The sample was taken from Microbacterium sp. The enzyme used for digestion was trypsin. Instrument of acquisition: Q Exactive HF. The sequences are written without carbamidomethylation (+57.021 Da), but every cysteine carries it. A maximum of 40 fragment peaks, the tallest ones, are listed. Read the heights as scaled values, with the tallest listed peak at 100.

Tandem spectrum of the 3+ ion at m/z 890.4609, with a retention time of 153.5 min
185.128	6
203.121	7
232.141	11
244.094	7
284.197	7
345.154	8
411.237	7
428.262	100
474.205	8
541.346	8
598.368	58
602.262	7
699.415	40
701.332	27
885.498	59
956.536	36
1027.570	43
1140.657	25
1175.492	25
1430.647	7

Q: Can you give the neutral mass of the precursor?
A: Computed: 2668.361 Da. Method: (m/z − 1.00728) × 3.

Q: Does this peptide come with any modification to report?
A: Nope.

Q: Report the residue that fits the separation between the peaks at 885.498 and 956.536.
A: The residue matching the gap of 71.038 is alanine (A), residue mass 71.037.

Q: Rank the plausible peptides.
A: {"MVNEQVTEEDIAAVIAAWTGIPVGR": "very strong, 99%"}

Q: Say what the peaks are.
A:
| m/z | ion |
|---|---|
| 232.141 | y2 |
| 428.262 | y4 |
| 541.346 | y5 |
| 598.368 | y6 |
| 699.415 | y7 |
| 885.498 | y8 |
| 956.536 | y9 |
| 1027.570 | y10 |
| 1140.657 | y11 |
| 474.205 | b4 |
| 602.262 | b5 |
| 701.332 | b6 |
| 1175.492 | b10 |
| 1430.647 | b13 |
| 411.237 | y4-NH3 |
| 203.121 | a2 |
| 185.128 | int IA |
| 244.094 | int NE |
| 284.197 | int AVI |
| 345.154 | int WTG |

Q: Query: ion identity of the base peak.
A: The peak at m/z 428.262 is the ion y4, which here means the last 4 residues (PVGR), charge 1+.

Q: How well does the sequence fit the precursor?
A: Referenced to the computed m/z of 890.4583, the error is +2.9 ppm.

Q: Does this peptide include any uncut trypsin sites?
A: Missed cleavages: none.